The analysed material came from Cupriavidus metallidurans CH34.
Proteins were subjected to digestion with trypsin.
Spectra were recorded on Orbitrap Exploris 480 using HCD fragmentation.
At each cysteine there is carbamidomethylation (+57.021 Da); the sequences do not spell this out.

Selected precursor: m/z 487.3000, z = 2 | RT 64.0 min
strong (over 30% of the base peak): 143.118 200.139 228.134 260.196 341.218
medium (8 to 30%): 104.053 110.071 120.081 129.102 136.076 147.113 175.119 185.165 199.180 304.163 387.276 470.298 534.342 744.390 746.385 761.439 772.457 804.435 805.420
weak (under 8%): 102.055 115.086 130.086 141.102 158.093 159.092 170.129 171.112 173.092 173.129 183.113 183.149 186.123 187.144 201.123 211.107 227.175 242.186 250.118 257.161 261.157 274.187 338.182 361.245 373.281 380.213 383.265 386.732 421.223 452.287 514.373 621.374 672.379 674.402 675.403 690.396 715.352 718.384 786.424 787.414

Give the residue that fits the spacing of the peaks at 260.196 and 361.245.
The observed gap, 101.049, agrees with the residue mass of threonine (T), 101.048.

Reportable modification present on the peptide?
No reportable modification.

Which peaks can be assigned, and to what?
y1 +K (147.113), y2 +L (260.196), y3 +T (361.245), y7 (761.439), y1-H2O (129.102), y1-NH3 (130.086), y2-H2O (242.186), a2 (185.165)

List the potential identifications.
VIDTLATLK
Certainty: 98%

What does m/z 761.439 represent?
The ion at m/z 761.439 is y7, corresponding to the last 7 residues (DTLATLK), charge 1+.

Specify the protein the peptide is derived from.
Probable septum site-determining protein MinC (minC, Q1LSF5), residues 69 to 77.